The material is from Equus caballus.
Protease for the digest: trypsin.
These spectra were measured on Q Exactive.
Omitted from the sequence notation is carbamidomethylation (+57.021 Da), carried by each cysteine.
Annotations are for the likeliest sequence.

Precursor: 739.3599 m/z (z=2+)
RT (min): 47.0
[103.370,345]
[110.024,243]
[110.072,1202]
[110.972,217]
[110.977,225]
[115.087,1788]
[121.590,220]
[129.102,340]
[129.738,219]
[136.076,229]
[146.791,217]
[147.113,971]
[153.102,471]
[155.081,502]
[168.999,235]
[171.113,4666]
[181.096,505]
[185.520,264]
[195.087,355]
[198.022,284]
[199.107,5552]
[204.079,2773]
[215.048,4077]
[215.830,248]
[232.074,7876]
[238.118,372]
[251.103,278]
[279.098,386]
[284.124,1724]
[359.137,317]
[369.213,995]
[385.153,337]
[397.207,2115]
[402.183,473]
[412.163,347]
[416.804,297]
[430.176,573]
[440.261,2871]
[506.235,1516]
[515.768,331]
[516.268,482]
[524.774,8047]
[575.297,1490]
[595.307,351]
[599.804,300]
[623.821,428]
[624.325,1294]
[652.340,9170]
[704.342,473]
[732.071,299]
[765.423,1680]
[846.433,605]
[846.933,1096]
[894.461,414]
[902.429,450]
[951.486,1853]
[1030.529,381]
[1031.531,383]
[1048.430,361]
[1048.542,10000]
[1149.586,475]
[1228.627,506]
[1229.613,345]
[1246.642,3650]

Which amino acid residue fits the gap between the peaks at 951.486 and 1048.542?
It works out to 97.056, which fits proline (P) (residue mass 97.053).

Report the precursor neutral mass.
1476.705 Da, obtained as 2 × (m/z − 1.00728).

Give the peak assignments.
immonium H	110.072
y1-H2O	129.102
y1	147.113
int. PG	155.081
int. PT-CO	171.113
int. PT-H2O	181.096
int. GH	195.087
int. PT	199.107
a2	204.079
b2	232.074
int. PGE	284.124
int. CPT	359.137
int. PGEI	397.207
b4-H2O	412.163
b4	430.176
y4	440.261
int. PN[Deamidated]GHV	506.235
y10-H2O²⁺	515.768
y10²⁺	524.774
y11²⁺	575.297
int. PTPGEI	595.307
y12²⁺	623.821
y6	652.340
y7	765.423
y8	894.461
y9	951.486
y10-H2O	1030.529
y10-H2O M+1	1031.531
y10	1048.542
y11	1149.586
y12-H2O	1228.627
y12-NH3	1229.613
y12	1246.642

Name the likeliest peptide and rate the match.
ACPTPGEIPN[Deamidated]GHVK
How sure: 98%